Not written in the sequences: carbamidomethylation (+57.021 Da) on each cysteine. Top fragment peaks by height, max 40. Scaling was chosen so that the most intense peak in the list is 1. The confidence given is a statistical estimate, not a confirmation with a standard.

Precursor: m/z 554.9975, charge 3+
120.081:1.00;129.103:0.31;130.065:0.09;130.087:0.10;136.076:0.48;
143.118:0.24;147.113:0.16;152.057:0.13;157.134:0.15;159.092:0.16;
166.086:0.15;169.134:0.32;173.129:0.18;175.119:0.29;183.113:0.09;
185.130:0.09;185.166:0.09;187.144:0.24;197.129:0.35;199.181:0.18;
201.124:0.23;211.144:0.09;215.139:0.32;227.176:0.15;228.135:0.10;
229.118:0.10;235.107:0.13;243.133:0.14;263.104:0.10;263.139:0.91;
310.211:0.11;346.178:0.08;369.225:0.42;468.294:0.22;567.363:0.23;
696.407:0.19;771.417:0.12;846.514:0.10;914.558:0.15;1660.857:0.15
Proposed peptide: EILGLTGVALEVVPPR
Reliability: 0.90
Next best: nothing close
Modified residues: none; Chemical formula: C76H131N19O22; Explained intensity: 22%; Bonds covered: 6 of 15; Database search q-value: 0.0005; Protein match: Uncharacterized protein (1810009N02Rik, Q9D927); Residues whose order the peaks leave open: E1-I2, L3-L10
Peak labels:
120.081:1.00 = ?;129.103:0.31 = ?;130.065:0.09 = ?;130.087:0.10 = ?;136.076:0.48 = ?;
143.118:0.24 = ?;147.113:0.16 = ?;152.057:0.13 = ?;157.134:0.15 = ?;159.092:0.16 = ?;
166.086:0.15 = ?;169.134:0.32 = ?;173.129:0.18 = ?;175.119:0.29 = y1;183.113:0.09 = ?;
185.130:0.09 = ?;185.166:0.09 = ?;187.144:0.24 = ?;197.129:0.35 = ?;199.181:0.18 = ?;
201.124:0.23 = ?;211.144:0.09 = ?;215.139:0.32 = a2;227.176:0.15 = ?;228.135:0.10 = internal GVA;
229.118:0.10 = ?;235.107:0.13 = ?;243.133:0.14 = b2;263.104:0.10 = ?;263.139:0.91 = ?;
310.211:0.11 = ?;346.178:0.08 = ?;369.225:0.42 = y3;468.294:0.22 = y4;567.363:0.23 = y5;
696.407:0.19 = y6;771.417:0.12 = ?;846.514:0.10 = ?;914.558:0.15 = ?;1660.857:0.15 = ?

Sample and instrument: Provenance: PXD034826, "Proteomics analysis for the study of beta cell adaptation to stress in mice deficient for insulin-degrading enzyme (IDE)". The sample is from Mus musculus. The sample: strain: NOD; material: pancreatic islets. Proteolytic enzyme: trypsin. Instrument of acquisition: timsTOF. Peaks come from MaxQuant's processed lists, in which most multiply charged fragments are given as 1+.